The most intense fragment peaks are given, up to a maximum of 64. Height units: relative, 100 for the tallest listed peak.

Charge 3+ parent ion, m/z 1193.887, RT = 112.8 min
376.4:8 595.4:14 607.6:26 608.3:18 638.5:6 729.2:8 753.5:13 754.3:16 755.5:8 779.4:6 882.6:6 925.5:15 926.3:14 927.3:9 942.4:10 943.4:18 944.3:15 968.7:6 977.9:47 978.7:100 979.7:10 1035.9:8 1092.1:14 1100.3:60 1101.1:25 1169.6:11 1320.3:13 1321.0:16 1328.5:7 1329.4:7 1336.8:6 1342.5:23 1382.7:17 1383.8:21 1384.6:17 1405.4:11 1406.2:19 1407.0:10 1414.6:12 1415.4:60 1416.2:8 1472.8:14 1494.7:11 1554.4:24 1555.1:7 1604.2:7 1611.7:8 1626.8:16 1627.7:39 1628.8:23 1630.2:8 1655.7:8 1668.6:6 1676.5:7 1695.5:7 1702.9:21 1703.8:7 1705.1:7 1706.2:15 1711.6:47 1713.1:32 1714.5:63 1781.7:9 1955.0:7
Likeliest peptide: [TMTpro]-AVYDEQGTVDEDSPVLTQDRDW[Dioxidation]EAYWR (prob. 0.75); else [TMTpro]-AVYDEQGTVDEDSPVLTQDRDWEAYW[Dioxidation]R (prob. 0.10)
Positional isomers that this scan does not fully resolve.
Species: Homo sapiens
Fragment annotation (first sequence): 376.4 -> b1; 595.4 -> y4; 607.6 -> y8 2+; 638.5 -> b3; 729.2 -> y10 2+; 753.5 -> b4; 779.4 -> y11 2+; 882.6 -> b5; 942.4 -> y6; 943.4 -> y23 3+; 977.9 -> y15 2+; 1035.9 -> y25 3+; 1328.5 -> y9; 1382.7 -> b10; 1405.4 -> y23-H2O 2+; 1414.6 -> y23 2+; 1494.7 -> b11-NH3; 1626.8 -> b12

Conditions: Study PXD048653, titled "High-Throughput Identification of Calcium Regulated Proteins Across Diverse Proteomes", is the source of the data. The sample comes from Homo sapiens. Digested with trypsin. The peptide ions were fragmented by CID; the mass spectrometer was Orbitrap Eclipse. Fragment m/z values are accurate only to about 0.5.